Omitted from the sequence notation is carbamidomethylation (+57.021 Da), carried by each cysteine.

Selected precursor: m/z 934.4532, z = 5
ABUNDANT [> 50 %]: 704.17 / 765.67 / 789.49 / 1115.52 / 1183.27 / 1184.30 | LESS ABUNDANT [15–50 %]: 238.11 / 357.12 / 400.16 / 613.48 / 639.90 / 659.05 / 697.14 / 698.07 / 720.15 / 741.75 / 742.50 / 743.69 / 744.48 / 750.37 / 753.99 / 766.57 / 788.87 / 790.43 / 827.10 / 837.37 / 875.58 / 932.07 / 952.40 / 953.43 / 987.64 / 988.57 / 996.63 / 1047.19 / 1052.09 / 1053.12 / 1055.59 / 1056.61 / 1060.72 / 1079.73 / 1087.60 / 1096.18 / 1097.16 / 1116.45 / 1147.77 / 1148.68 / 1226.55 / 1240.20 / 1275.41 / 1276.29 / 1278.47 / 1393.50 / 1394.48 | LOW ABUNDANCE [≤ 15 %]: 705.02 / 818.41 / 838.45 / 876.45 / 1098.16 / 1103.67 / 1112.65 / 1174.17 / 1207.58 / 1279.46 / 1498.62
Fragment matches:
400.16 y3
1115.52 y9
1278.47 y10
639.90 y10^2
1393.50 y11
753.99 y12^2
818.41 y13^2
875.58 y14^2
932.07 y15^2
996.63 y16^2
1096.18 y18^2
238.11 b4^2
1207.58 b11
1055.59 b18^2
1147.77 b20^2
765.67 b20^3
1183.27 b21^2
1275.41 b23^2
1174.17 b21-H2O^2
750.37 y6 or b6
837.37 y7 or b7
952.40 y8 or b8
1116.45 y9 isotope
1279.46 y10 isotope
1394.48 y11 isotope
Candidate sequences: {"K(+8)HEAFESDLAAHQDR(+10)VEQIAAIAQELNELDYYDSHNVNTR(+10)": "almost certain"}
Chemical formula: C181[13C]18H303N49[15N]10O70
Mass error: +0.5 ppm
Explained intensity: 44%
Bond coverage: 16 of 39
Taxon: Homo sapiens
Order not fixed by the main ion series: K1-A4, F5-A11, H12-Q18, I19-A20, Y32-V37, N38-R40

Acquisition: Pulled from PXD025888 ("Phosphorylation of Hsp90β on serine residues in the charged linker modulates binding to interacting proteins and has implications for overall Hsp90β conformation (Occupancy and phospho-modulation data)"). organism=Homo sapiens. The experiment used Orbitrap Fusion as its mass spectrometer. Expect fragment mass errors of up to 0.5 m/z.